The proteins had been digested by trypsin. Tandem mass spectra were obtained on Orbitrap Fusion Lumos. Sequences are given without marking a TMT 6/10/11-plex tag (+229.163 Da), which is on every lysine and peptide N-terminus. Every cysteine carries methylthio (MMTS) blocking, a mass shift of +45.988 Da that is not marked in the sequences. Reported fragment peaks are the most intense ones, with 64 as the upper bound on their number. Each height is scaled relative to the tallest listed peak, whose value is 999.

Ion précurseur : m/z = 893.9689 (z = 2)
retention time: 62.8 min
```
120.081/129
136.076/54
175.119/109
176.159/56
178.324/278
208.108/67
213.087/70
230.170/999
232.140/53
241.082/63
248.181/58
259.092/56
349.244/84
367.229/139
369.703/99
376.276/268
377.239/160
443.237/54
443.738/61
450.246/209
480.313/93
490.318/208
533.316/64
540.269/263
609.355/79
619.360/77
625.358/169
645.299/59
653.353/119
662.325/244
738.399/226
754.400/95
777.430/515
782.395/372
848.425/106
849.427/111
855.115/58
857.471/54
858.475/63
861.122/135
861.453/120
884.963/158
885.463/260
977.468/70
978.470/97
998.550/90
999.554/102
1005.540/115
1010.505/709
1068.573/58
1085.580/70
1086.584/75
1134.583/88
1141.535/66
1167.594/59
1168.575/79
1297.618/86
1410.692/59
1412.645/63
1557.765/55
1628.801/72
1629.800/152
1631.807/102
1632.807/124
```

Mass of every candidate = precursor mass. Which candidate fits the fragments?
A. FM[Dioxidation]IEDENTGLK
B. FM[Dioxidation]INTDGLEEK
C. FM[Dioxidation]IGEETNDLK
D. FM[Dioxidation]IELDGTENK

D

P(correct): 90%
Annotated peaks: F immonium at 120.081, whole tag at 230.170, a1+ at 349.244, y1+ at 376.276, b1+ at 377.239, y2+ at 490.318, b2+ at 540.269, y3+ at 619.360, a3+ at 625.358, b3+ at 653.353, a4+ at 754.400, y5+ at 777.430, b4+ at 782.395, precursor-H2O++ at 884.963, precursor-NH3++ at 885.463, y7+ at 1005.540, b6+ at 1010.505, y8+ at 1134.583, b8+ at 1168.575, b9+ at 1297.618, y10+ at 1410.692